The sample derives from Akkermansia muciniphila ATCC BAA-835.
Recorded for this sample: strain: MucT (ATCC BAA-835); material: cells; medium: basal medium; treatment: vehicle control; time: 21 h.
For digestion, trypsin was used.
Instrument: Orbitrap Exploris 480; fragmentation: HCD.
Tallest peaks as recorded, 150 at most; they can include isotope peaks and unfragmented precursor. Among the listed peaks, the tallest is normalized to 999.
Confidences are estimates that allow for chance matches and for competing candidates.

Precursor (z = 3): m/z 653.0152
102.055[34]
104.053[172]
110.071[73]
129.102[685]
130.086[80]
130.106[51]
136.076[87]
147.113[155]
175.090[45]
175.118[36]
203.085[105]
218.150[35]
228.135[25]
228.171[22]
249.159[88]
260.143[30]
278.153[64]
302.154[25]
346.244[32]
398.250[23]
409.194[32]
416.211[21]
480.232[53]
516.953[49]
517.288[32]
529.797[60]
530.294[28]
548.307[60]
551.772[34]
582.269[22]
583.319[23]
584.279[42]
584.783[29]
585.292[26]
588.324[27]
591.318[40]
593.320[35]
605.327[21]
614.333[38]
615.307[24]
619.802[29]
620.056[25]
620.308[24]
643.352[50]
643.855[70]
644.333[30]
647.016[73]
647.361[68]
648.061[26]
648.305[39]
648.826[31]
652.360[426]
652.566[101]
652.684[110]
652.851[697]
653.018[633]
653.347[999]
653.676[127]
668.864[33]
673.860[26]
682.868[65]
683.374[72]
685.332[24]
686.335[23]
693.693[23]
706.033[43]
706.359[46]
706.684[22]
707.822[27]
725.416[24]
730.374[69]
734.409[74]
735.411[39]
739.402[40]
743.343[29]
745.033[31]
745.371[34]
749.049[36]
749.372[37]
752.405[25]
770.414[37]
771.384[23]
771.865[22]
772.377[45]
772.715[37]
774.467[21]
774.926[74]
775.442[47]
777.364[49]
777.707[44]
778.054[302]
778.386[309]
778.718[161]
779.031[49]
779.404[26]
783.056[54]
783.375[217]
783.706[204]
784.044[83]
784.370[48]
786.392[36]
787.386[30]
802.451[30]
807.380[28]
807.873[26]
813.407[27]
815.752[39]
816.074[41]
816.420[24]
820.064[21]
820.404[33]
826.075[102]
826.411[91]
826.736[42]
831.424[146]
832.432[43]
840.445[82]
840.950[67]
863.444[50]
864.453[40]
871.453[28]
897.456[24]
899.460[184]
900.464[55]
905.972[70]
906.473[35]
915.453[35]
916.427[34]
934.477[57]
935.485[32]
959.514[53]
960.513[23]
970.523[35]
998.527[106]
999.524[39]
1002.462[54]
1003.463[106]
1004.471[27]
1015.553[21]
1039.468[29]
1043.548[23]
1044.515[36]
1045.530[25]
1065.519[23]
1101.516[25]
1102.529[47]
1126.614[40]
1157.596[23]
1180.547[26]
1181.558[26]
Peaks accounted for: y1 +K at 147.113; y2 +M at 278.153; y3 +M at 409.194; y4 +A at 480.232; y5 +I at 593.320; y6 +H at 730.374; y7 +T at 831.424; y7(2+) at 416.211; y8 +K at 959.514; y9(2+) +V at 529.797; b4 at 398.250; b7 +PST at 683.374; b8 +S at 770.414; b9 +E at 899.460; b10 +V at 998.527; b11 +K at 1126.614; b12(2+) +T at 614.333; b13(2+) +H at 682.868; b14(2+) +I at 739.402; b15(2+) +A at 774.926; b16(2+) +M at 840.445; b17(2+) +M at 905.972; y1-H2O at 129.102; y1-NH3 at 130.086; y2-H2O at 260.143; y7-H2O at 813.407; y14-H2O(2+) at 771.384; b8-H2O at 752.405; b12-H2O(2+) at 605.327; b13-H2O(2+) at 673.860; b17-NH3(2+) at 897.456; precursor-H2O(3+) at 647.016; precursor(3+) at 653.018; imm E at 102.055; imm M at 104.053; imm H at 110.071; y1-H2O+i at 130.106; y9(2+)+i at 530.294; precursor(3+)+i at 653.347; precursor(3+)+2i at 653.676; y7+i at 832.432; b16(2+)+i at 840.950; b9+i at 900.464; b17(2+)+i at 906.473; y8+i at 960.513; b10+i at 999.524
Candidates:
* AGIRPSTSEVKTHIAMMK: firm, 99%
Modifications: none
Calculated monoisotopic mass: 1956.0285 Da
Intensity explained: 44%
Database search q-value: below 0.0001
Taxon: Akkermansia muciniphila